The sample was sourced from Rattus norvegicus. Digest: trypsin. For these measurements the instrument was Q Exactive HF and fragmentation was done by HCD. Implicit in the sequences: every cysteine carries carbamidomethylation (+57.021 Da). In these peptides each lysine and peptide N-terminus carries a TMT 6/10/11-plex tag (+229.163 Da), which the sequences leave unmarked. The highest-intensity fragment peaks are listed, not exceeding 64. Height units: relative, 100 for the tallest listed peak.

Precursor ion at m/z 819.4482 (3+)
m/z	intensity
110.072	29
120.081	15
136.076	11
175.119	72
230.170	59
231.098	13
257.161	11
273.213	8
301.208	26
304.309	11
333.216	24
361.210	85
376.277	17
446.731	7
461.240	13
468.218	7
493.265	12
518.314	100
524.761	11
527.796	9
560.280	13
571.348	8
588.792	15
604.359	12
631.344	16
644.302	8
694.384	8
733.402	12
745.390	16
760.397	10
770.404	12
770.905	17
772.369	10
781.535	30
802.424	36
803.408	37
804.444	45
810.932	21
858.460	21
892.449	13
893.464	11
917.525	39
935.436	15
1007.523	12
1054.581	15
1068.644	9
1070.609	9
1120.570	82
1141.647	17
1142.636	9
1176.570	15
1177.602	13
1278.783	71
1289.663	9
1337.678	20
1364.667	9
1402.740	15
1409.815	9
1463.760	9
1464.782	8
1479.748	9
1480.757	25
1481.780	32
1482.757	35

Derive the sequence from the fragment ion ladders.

The precursor's neutral mass is 2455.323 Da, given m/z 819.4482 and charge 3+.

y ladder (C-terminus first), start = water + proton (19.018):
y1 376.277: +357.259 = K(+229.16)
y3 604.359: +228.082 = possibly M + P, or N + N (order not shown)
y4 733.402: +129.043 = E
y5 804.444: +71.042 = A
y6 917.525: +113.081 = L/I
y7 1054.581: +137.056 = H
Delta (MH+ - last y): 1401.75 = a gap, left open

b series | from N-terminus | start H+ (1.007):
b? 644.302: +643.295 = a gap, left open
b? 772.369: +128.067 = Q
b? 935.436: +163.067 = Y
b? 1176.570: +241.134 = possibly L/I + Q (order not shown)
b? 1289.663: +113.093 = L/I
b? 1402.740: +113.077 = L/I

That gives {643.295}QY{241.134}LLHLAE{228.082}K; these steps do not settle the rest. Mass does not tell L from I, so L stands for either.

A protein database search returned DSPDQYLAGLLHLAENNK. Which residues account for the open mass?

643.295 Da is (tmt)-DSPD, whose residues add up to 643.302.
241.134 Da is LAG, whose residues add up to 241.143.
228.082 Da is NN, whose residues add up to 228.086.
Peptide mass: 2455.311 Da (calculated).

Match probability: 0.99
Peak labels:
110.072  Imm-H
136.076  Imm-Y
230.170  intact tag
376.277  y1
527.796  y7++
604.359  y3
644.302  b4
733.402  y4
770.404  b12++
770.905  b12++ 13C
772.369  b5
804.444  y5
917.525  y6
935.436  b6
1054.581  y7
1176.570  b9
1289.663  b10
1402.740  b11